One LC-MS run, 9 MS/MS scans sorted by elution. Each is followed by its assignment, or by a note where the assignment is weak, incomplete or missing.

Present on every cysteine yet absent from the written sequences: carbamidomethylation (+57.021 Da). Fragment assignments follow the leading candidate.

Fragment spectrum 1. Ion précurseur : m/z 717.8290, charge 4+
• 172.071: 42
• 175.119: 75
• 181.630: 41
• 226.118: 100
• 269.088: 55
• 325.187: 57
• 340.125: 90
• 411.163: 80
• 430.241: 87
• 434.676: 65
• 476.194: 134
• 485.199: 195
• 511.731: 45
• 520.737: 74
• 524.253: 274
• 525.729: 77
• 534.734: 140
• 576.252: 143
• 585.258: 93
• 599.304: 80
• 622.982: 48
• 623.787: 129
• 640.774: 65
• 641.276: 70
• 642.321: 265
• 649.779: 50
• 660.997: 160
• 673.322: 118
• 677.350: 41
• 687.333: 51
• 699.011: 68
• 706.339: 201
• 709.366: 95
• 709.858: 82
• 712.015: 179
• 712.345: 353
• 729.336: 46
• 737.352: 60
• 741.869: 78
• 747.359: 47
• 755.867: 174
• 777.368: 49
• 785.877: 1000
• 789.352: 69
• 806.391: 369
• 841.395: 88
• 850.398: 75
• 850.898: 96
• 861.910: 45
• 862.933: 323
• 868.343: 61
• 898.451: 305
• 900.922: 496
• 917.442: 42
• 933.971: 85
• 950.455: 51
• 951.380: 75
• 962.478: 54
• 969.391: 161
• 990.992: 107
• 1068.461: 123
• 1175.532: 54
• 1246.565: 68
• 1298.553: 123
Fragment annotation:
  785.877 y14++
  900.922 y16++
  524.253 y14+++
  485.199 b9++
  969.391 b9
  576.252 b11-H2O++
  534.734 b10++
  476.194 b9-H2O++
  623.787 y11++
  1068.461 b10
  1298.553 b12
  673.322 y12++
  226.118 int(PQ)
  850.898 y15++ 13C
  585.258 b11++
  841.395 y15-H2O++
  525.729 b10-H2O++
  850.398 y15++
  951.380 b9-H2O
  175.119 y1
  641.276 b12-H2O++ 13C
  789.352 y7
  1246.565 y11
  640.774 b12-H2O++
  434.676 b8++
  868.343 b8
  737.352 y13++
  325.187 int(PQV)
  1175.532 y10
  950.455 y17++
  649.779 b12++
  777.368 y14-NH3++
  917.442 y8
  172.071 int(NG)
Sequence: KGHEEN[Deamidated]GDTVTEPQVAEEKNEEANGR
Confidence: likely

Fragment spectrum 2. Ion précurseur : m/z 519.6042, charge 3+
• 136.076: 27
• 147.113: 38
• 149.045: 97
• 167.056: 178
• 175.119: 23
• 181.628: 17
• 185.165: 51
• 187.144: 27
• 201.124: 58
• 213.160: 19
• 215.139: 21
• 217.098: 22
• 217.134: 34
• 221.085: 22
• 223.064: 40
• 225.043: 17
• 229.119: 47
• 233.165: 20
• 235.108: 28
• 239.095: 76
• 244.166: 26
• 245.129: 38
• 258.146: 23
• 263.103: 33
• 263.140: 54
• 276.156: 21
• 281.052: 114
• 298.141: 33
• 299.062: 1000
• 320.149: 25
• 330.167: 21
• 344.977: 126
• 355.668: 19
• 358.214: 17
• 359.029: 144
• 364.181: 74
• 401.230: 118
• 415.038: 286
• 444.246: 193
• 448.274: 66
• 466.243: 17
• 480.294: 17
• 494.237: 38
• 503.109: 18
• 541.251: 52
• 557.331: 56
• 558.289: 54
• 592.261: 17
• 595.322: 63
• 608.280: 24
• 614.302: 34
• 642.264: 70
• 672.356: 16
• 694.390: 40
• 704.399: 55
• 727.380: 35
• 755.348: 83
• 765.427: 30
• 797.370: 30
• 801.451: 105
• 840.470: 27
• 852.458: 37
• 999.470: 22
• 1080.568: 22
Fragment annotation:
  444.246 y4
  401.230 y7++
  801.451 y7
  755.348 b7
  642.264 b6
  557.331 y5
  704.399 y6
  147.113 y1
  258.146 y2-H2O
  999.470 b9
  330.167 y3-NH3
  276.156 y2
Sequence: FNGHDALPFLPAEK as its M+1 isotope
Confidence: confident
Calculated monoisotopic mass: 1554.7831 Da | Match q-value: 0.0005

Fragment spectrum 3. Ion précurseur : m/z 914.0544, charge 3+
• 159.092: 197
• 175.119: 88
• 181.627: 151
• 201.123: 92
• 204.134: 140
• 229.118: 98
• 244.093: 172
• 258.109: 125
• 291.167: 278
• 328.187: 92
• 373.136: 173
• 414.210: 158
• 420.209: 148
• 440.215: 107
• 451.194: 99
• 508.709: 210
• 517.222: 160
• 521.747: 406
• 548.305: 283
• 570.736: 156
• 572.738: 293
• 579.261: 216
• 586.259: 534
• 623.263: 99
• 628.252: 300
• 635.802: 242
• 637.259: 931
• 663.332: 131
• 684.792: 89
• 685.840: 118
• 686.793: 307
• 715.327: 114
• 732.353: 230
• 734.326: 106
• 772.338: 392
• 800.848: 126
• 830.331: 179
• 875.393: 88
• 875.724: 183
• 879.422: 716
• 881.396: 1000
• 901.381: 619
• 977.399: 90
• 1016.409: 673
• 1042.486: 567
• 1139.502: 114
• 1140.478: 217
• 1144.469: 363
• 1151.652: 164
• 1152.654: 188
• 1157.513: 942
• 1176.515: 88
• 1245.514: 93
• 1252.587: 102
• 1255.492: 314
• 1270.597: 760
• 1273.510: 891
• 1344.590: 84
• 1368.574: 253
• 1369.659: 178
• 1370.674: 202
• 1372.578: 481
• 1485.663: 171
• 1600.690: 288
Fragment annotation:
  881.396 precursor-H3PO4+++
  1157.513 y10-H3PO4
  637.259 b11++
  1273.510 b11
  1270.597 y11-H3PO4
  879.422 y8-H3PO4
  1016.409 b9
  901.381 b8
  1042.486 y9-H3PO4
  586.259 b6
  1372.578 b12
  521.747 y9-H3PO4++
  772.338 b7
  1144.469 b10
  1255.492 y10
  686.793 b12++
  628.252 y10++
  572.738 b10++
  1600.690 b14
  548.305 y5
  291.167 y3
  1368.574 y11
  635.802 y11-H3PO4++
  732.353 y7-H3PO4
  579.261 y10-H3PO4++
  508.709 b9++
  1370.674 y12-H3PO4 13C
  159.092 imm. W
  830.331 y7
  1369.659 y12-H3PO4
  373.136 int(EDQ)
  244.093 int(DQ)
  1485.663 b13
  414.210 b4
  570.736 y9++
  420.209 y4
  204.134 y2
  663.332 y6
  800.848 b14++
  258.109 int(QE)
  440.215 y8-H3PO4++
  734.326 y12++
  451.194 b8++
  229.118 int(EV)
  1245.514 a11
  328.187 int(VLD)
  201.123 int(EV-CO)
  977.399 y8
  684.792 y11++
  1176.515 b20-H3PO4++
  1344.590 a12
Sequence: GRAEGDWEDQEVLDYFS[Phospho]DKESGK
Confidence: confident
Calculated monoisotopic mass: 2739.1337 Da | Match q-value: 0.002

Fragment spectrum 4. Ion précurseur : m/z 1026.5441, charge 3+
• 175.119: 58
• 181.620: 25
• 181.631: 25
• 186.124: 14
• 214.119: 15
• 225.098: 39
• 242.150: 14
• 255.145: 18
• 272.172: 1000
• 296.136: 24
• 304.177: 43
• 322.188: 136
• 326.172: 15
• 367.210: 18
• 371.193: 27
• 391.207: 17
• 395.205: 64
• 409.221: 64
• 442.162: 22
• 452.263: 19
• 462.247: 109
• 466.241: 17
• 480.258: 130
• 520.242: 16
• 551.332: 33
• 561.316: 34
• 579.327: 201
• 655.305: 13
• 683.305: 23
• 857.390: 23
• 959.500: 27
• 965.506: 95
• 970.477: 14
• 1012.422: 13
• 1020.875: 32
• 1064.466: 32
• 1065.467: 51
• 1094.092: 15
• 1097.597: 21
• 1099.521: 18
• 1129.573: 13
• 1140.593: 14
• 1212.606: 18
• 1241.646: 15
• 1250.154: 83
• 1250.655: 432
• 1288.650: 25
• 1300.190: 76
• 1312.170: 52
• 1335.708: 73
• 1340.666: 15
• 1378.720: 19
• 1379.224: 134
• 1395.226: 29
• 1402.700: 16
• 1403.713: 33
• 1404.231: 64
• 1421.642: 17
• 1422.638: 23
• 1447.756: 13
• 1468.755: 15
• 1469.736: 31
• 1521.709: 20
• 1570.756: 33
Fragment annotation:
  272.172 y2
  579.327 b6
  322.188 b3
  480.258 b5
  462.247 b5-H2O
  1250.154 y22++
  395.205 int(HSAV)
  409.221 b4
  175.119 y1
  304.177 b3-H2O
  225.098 int(HS)
  561.316 b6-H2O
  551.332 a6
  1020.875 precursor-NH3+++
  1395.226 b26-NH3++
  371.193 int(ATTP)
  296.136 int(HSA)
  1097.597 y10
  452.263 a5
  1378.720 y25++
  255.145 y2-NH3
  391.207 b4-H2O
  1241.646 y22-NH3++
  326.172 int(PLD)
Sequence: AIHSAVPSETVLRPLYMDVQATTPLDPR
Confidence: probable
Calculated monoisotopic mass: 3076.6016 Da | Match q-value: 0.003

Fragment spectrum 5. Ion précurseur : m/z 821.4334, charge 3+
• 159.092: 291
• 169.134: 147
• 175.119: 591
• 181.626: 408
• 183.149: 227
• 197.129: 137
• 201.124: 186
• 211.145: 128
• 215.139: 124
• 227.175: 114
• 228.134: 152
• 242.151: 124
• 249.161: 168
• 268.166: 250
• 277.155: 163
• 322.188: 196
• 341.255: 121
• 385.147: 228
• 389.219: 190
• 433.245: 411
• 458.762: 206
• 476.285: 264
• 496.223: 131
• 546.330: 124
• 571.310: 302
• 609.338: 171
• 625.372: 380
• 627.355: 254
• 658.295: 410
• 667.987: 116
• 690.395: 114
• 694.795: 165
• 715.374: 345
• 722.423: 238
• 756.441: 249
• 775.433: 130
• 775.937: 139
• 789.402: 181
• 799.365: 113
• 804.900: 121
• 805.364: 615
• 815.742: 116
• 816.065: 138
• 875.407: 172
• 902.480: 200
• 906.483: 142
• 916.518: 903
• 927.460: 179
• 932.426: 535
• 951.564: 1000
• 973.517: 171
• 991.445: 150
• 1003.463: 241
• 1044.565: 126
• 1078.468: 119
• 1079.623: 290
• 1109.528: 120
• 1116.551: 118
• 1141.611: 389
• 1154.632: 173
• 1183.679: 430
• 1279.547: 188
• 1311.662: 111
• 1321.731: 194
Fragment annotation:
  175.119 y1
  932.426 y8
  715.374 y6
  1003.463 y9
  875.407 y7
  249.161 a2
  277.155 b2
  775.433 b7
  1116.551 y10
Sequence: LYLLANSLQELSLAGCPQVSER as its M+1 isotope
Confidence: probable
Calculated monoisotopic mass: 2460.2683 Da | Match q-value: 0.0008

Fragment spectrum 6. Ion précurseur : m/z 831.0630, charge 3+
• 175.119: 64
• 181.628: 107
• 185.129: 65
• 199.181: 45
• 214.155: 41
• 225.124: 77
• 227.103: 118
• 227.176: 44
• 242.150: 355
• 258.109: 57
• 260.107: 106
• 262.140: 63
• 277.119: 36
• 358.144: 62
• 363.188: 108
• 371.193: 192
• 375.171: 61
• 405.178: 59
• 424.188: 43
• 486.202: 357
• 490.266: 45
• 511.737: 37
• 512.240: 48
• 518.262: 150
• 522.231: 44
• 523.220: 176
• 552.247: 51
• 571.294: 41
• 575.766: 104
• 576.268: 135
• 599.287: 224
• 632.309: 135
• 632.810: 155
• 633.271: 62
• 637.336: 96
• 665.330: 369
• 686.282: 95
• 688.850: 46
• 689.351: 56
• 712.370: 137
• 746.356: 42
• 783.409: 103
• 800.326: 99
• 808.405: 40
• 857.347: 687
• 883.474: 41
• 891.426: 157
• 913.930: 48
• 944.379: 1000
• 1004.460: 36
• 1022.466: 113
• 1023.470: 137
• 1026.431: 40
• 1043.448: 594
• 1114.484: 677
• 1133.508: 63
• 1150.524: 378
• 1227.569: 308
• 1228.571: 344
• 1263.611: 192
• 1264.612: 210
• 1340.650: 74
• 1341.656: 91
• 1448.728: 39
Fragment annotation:
  944.379 y8
  857.347 y7
  1114.484 y10
  1043.448 y9
  1150.524 b9
  665.330 b5
  486.202 int(PEMQ)
  242.150 b2
  1228.571 y11 13C
  1227.569 y11
  599.287 int(PEMQI)
  1264.612 b10 13C
  371.193 b3
  1263.611 b10
  523.220 y4
  891.426 b7
  518.262 b4
  712.370 int(PEMQIL)
  1023.470 b8 13C
  227.103 int(PE)
  1022.466 b8
  363.188 y3
  260.107 int(MQ)
  800.326 y6
  637.336 a5
  686.282 y5
  1341.656 y12 13C
  225.124 b2-NH3
  1340.650 y12
  185.129 int(LA)
  1133.508 b9-NH3
  262.140 y2
  358.144 int(PEM)
  405.178 int(QEF)
  258.109 int(QE)
  552.247 int(QEFF)
  199.181 int(IL-CO)
  490.266 a4
  522.231 y9++
  227.176 int(IL)
  424.188 int(EFF)
  214.155 a2
  1004.460 b8-H2O
  277.119 int(EF)
Sequence: LQEFFPEMQILAVSGNYCTDK as its M+1 isotope
Confidence: confident
Calculated monoisotopic mass: 2489.1607 Da | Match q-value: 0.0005

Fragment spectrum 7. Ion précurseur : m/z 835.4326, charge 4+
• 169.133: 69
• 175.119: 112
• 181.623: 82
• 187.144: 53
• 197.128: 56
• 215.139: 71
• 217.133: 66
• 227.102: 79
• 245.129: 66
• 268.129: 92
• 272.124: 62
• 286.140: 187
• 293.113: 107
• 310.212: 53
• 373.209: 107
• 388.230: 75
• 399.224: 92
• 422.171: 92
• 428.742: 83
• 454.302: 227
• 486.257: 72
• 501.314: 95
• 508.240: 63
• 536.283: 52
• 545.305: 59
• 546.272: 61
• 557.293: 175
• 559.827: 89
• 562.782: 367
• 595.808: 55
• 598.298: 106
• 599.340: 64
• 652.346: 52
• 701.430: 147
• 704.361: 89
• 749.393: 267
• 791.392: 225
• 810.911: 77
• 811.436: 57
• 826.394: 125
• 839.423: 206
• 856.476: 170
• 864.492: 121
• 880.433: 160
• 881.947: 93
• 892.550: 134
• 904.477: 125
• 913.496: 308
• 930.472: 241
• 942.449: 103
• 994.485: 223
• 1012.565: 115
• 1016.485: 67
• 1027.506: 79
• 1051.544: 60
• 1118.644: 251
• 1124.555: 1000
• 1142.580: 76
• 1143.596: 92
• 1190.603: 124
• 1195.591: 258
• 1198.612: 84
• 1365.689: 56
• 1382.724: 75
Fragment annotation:
  930.472 y17++
  791.392 y7
  994.485 b10
  557.293 y5
  904.477 y8
  826.394 b8
  1190.603 b12
  373.209 y3
  881.947 y16++
  704.361 y6
  1198.612 y23-H2O++
  508.240 int(PPPTD)
  272.124 int(SSP)
  1051.544 y9
  310.212 int(PVL)
Sequence: ILDPNSGEPAPVLSSPPPTDLSTFLSFPSPEK as its M+2 isotope
Confidence: probable
Calculated monoisotopic mass: 3335.6813 Da | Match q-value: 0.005

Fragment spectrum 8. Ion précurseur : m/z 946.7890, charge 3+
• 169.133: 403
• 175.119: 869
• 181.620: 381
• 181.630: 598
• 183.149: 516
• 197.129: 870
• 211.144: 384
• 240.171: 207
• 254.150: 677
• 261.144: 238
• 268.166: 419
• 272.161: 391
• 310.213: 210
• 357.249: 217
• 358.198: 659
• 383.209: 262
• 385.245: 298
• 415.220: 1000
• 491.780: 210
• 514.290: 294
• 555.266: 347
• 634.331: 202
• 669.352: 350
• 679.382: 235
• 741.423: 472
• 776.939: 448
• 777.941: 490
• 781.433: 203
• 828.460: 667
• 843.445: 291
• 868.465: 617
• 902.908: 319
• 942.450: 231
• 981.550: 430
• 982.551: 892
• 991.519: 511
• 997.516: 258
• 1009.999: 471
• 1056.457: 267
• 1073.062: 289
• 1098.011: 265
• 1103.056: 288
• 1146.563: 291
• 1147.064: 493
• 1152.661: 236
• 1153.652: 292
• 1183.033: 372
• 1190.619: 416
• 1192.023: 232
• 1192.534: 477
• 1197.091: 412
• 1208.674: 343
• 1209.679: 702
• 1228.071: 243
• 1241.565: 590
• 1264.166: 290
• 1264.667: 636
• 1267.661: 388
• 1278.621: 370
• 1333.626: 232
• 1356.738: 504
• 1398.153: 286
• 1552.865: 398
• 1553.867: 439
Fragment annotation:
  415.220 y4
  358.198 y3
  514.290 y5
  261.144 y2
  942.450 b17++
Sequence: GFQQILAGDYDHLPEQAFYMVGPIE
Confidence: possible

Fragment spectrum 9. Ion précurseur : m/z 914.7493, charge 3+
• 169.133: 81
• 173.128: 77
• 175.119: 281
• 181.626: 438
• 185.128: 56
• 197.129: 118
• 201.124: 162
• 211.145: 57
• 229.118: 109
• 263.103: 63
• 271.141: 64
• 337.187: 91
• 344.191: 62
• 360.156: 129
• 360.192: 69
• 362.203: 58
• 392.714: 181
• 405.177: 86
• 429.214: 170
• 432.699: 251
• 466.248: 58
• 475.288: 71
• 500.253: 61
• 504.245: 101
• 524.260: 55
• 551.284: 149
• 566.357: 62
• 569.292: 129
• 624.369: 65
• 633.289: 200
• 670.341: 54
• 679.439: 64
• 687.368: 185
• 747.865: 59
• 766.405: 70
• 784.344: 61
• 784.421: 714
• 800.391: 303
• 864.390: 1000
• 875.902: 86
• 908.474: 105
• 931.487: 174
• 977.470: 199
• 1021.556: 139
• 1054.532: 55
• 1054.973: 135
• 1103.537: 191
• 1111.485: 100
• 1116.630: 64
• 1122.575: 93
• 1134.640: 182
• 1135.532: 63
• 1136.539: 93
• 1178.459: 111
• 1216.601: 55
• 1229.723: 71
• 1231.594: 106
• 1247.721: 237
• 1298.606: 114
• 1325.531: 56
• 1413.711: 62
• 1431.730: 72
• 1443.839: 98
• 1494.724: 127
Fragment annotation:
  784.421 y7
  633.289 b6
  1103.537 y10
  687.368 y6
  392.714 y7++
  931.487 y8
  201.124 a2
  551.284 int(PPDIQ)
  1054.973 y19++
  360.156 int(PFD)
  229.118 b2
  1231.594 y12
  504.245 b5
  405.177 int(FGAE)
  475.288 y4
  766.405 y7-H2O
  344.191 y6++
  362.203 y3
  466.248 y8++
  670.341 y6-NH3
Sequence: DLFGAEPFDPFNCGAGDFPPDIQSK as its M+1 isotope
Confidence: probable
Calculated monoisotopic mass: 2740.2115 Da | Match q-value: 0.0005

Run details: Species of origin: Cricetulus griseus. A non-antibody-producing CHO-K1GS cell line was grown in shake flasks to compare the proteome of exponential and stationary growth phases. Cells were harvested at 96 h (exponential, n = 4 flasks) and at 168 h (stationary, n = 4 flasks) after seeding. Conditions of this sample: strain: CHO-K1GS (non-antibody producing); material: cell pellet; medium: CD FortiCHO with 4 mM L-glutamine; treatment: cycloheximide before harvest; dose: 100 µg/ml for 5 min; time: 96 h (exponential phase). The proteins underwent trypsin digestion. Precursors were fragmented using HCD; instrument: Orbitrap Eclipse.